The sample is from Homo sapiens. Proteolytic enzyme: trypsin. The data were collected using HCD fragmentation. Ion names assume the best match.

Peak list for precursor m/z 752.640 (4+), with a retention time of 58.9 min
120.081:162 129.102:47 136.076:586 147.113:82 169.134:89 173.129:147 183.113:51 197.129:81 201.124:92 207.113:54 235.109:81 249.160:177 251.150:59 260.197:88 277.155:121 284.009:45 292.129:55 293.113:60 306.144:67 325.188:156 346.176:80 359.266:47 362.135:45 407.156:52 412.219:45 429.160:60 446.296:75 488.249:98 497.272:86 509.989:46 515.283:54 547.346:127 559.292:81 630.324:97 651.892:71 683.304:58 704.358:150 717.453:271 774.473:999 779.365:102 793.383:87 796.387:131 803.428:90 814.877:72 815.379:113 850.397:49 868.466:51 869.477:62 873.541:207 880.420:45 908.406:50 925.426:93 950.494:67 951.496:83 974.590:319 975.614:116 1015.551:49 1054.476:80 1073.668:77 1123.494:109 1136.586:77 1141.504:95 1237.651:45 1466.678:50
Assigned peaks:
mz,ion
147.113,y1
260.197,y2
359.266,y3
446.296,y4
547.346,y5
717.453,y7
774.473,y8
873.541,y9
974.590,y10
277.155,b2
683.304,b5
796.387,b6
925.426,b7
1054.476,b8
1141.504,b9
129.102,y1-H2O
779.365,b6-NH3
908.406,b7-NH3
1123.494,b9-H2O
249.160,a2
412.219,a3
169.134,internal PV-CO
173.129,internal VT-CO
183.113,internal VT-H2O
197.129,internal PV
201.124,internal VT
207.113,internal YA-CO
235.109,internal YA
292.129,internal QY
293.113,internal YE
306.144,internal YAA
325.188,internal PVQ
407.156,internal YEN
488.249,internal PVQY
559.292,internal PVQYA
630.324,internal PVQYAA
136.076,Y immonium
Best candidate: YLYENLEESPVQYAAYVTVGGITSVIK selected as M+1
Chance of being right: 0.90
Molecular formula: C139H212N30O44
Calculated mass: 3005.5274 Da
Backbone bonds with an ion: 15 of 26
From protein: Saccharopine dehydrogenase-like oxidoreductase (SCCPDH, Q8NBX0)
Species: Homo sapiens
Residues whose order the peaks leave open: Y1-L2, Y3-N5, P10-V17, G21-I22
Apparently also in the isolation window: HLVVFGASGFTGQFVTEEVAR, charge 3, m/z 751.06; its peaks: b2 251.150, y6 704.358, y7 803.428, b9 868.466, y8 950.494